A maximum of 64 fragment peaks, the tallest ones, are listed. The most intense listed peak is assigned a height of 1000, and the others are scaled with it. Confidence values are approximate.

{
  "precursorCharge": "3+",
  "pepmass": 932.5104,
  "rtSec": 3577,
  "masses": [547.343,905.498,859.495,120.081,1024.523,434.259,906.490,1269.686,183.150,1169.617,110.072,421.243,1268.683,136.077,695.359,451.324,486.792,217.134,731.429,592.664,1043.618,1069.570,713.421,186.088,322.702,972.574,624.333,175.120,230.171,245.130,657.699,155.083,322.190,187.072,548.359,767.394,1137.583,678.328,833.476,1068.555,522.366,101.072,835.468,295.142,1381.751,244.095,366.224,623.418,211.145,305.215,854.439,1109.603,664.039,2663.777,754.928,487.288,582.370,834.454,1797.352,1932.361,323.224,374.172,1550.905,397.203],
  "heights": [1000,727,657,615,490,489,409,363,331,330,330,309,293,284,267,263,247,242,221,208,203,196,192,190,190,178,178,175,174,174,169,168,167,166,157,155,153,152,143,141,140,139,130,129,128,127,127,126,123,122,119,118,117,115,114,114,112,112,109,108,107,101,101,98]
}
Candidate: [TMTpro]-ELPSQLAGEGQLVTYPLPFEFR
Conf.: firm, 99%
Calculated mass: 2794.4866 Da
Precursor mass error: +8.1 ppm
Backbone bonds with an ion: 14 of 21
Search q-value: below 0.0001
Protein match: Magnesium transporter MRS2 homolog, mitochondrial (Mrs2, Q5NCE8)
Observed mass: 2794.509 Da
Peak assignments: y1 = 175.120, y2 = 322.190, y5 = 695.359, y7 = 905.498, y8 = 1068.555, y9 = 1169.617, y10 = 1268.683, y11 = 1381.751, b1 = 434.259, b2 = 547.343, b4 = 731.429, b5 = 859.495, b6 = 972.574, b7 = 1043.618, y5-NH3 = 678.328, y18-NH3 2+ = 1024.523, b4-H2O = 713.421, b10-NH3 = 1269.686, int. LP-CO = 183.150, int. GQ = 186.088, int. GE = 187.072, int. LP = 211.145, int. PF-CO = 217.134, int. GEG = 244.095, int. PF = 245.130, int. PFE = 374.172, immonium Q = 101.072, immonium F = 120.081, immonium Y = 136.077, whole tag = 305.215

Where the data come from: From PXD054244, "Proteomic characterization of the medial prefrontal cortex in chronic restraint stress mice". The specimen is from Mus musculus. Sample details: material: medial prefrontal cortex. The digesting enzyme was trypsin. Spectrometer: Orbitrap Fusion Lumos.